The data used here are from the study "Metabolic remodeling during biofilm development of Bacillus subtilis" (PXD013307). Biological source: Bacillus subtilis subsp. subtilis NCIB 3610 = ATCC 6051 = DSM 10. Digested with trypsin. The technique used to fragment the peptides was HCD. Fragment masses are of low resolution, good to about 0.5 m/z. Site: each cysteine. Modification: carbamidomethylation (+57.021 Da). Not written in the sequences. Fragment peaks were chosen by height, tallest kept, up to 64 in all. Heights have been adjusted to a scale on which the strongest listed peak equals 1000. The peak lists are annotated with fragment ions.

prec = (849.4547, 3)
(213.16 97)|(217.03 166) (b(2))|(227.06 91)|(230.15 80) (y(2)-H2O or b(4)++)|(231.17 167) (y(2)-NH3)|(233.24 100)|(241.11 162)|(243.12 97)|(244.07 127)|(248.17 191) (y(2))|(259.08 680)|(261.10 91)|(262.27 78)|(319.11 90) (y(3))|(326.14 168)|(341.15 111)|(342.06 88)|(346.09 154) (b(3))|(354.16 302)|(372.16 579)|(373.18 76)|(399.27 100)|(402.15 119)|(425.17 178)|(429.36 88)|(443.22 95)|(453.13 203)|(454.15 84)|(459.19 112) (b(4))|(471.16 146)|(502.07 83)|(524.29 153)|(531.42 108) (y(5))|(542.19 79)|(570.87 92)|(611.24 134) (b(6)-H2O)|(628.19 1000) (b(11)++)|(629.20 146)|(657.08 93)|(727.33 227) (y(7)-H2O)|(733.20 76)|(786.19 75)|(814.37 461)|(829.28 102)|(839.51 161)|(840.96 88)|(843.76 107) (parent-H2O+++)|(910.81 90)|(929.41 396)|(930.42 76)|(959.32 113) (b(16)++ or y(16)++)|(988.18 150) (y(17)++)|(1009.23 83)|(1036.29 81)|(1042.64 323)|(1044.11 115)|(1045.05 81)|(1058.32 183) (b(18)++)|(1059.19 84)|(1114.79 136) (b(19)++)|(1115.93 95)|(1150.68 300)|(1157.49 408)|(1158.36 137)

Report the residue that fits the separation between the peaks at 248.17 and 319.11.
The separation is 70.94, consistent with alanine (A) at residue mass 71.04.

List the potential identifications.
SEELIGEVLREFNREDVVIATK (secure)

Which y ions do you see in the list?
y2, y3, y5 and y17.